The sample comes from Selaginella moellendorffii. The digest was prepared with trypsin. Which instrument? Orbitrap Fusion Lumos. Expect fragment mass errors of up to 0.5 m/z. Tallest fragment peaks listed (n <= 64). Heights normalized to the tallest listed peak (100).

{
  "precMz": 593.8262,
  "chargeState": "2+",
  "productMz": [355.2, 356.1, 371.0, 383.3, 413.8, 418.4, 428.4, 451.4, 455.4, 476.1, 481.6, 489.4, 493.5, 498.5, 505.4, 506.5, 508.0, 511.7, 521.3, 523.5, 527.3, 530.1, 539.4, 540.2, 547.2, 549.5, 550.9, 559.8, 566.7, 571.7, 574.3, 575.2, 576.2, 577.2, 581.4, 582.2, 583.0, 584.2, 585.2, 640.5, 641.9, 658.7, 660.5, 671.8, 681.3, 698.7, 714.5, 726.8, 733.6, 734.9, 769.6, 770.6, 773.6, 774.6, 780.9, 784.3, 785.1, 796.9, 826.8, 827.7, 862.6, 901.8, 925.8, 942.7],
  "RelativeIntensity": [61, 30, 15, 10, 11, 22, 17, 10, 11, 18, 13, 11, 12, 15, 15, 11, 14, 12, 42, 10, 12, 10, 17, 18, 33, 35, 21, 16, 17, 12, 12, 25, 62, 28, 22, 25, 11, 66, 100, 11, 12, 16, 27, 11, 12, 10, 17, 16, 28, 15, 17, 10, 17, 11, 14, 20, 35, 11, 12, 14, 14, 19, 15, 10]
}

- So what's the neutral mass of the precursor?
  The expression (m/z − 1.00728) × 2 evaluates to 1185.638 Da.

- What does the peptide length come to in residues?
  Number of residues: 11.

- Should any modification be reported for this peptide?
  Modifications to report: none.

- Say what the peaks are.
  418.4 y4; 547.2 y5; 660.5 y6; 773.6 y7; 901.8 y8; 527.3 b5; 640.5 b6; 769.6 b7; 585.2 prec-H2O^2+; 770.6 b7 isotope; 774.6 y7 isotope

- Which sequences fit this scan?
  * DGIQLLEGVSR | 99%

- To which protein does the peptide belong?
  C2 domain-containing protein (SELMODRAFT_440026, D8R9I5), residues 290 to 300 (other genes whose proteins hold it: 5).

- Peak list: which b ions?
  b5, b6 and b7.